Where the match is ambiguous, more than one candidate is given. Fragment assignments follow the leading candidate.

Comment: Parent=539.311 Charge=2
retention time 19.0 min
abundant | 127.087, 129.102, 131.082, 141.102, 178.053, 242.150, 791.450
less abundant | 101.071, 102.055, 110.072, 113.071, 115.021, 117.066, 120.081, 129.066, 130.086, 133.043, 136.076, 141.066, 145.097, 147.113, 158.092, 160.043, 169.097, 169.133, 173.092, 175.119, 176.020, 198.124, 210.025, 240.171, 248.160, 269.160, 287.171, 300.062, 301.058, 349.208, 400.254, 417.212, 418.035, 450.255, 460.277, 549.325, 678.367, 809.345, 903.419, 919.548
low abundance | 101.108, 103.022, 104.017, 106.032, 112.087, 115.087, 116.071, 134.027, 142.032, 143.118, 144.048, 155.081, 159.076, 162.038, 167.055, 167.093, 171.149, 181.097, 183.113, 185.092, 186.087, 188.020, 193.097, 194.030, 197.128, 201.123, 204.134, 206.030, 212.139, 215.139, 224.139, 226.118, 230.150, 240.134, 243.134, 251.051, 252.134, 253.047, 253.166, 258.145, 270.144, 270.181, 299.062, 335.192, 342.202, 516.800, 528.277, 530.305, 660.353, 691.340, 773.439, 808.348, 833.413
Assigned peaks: Imm-K (101.108); Imm-E (102.055); y1-H2O (129.102); y1-NH3 (130.086); a1 (131.082); y1 (147.113); b1 (159.076); y2-H2O (230.150); y2 (248.160); b2-H2O (269.160); b2-NH3 (270.144); b2 (287.171); int IEV (342.202); y3 (349.208); b3 (400.254); y4 (450.255); y8(2+) (460.277); precursor-H2O(2+) (530.305); y5 (549.325); y6-H2O (660.353); y6 (678.367); y7-H2O (773.439); y7 (791.450); y8 (919.548)
First choice: (cam)-TKIEVTTTK (90%)
Modifications: carbamidomethylation on the N-terminus | Chemical formula: C46H84N12O17 | Intensity explained: 39% | Backbone bonds with an ion: 8 of 8 | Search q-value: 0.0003 | Residues whose order the peaks leave open: none

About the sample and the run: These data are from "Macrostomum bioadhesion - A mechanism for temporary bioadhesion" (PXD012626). The sample was prepared from Macrostomum lignano. Proteolysis was carried out with trypsin. MS/MS on Q Exactive, fragmentation by HCD.